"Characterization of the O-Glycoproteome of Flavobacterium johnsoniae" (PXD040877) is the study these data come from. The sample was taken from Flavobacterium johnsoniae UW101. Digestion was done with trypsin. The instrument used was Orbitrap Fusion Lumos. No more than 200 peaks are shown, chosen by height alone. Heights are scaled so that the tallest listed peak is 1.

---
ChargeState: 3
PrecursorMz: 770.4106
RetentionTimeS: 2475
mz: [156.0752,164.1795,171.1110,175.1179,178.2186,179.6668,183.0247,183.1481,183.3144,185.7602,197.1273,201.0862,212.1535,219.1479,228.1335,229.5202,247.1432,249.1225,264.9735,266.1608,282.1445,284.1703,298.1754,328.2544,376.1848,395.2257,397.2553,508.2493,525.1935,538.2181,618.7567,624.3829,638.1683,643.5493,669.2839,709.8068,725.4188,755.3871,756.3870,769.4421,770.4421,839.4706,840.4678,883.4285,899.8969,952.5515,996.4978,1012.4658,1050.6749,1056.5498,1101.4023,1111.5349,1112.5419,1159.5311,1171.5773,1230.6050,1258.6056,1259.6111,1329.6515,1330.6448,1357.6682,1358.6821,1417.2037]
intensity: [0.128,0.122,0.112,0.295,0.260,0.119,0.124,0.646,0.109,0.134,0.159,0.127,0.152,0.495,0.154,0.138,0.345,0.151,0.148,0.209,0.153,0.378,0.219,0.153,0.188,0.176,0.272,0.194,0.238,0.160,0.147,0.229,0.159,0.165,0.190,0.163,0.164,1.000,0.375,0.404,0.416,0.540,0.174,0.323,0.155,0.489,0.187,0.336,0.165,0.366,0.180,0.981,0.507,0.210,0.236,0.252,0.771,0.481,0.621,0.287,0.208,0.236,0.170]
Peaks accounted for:
y2: 284.17
y3: 397.26
y6: 624.38
y7: 725.42
y8: 839.47
y9: 952.55
b2: 247.14
b3: 376.18
b7: 883.43
b9: 1111.53
b10: 1258.61
b11: 1357.67
y2-H2O: 266.16
a2: 219.15
a10: 1230.61
internal-IN: 228.13
internal-IEHQ: 508.25
y8 iso1: 840.47
b9 iso1: 1112.54
b10 iso1: 1259.61
b11 iso1: 1358.68
Peptide matches: {"VFEIEHQIDFVINTAGVLHK": "99%"}
Chemical formula: C107H165N27O30 | Theoretical neutral mass: 2308.2216 Da | Precursor mass error: -5.0 ppm | Matched intensity: 43% | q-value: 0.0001 | Neutral mass: 2308.210 Da | Stretches of unproven order: V1-F2, I4-Q7, I8-D9, A15-V17, H19-K20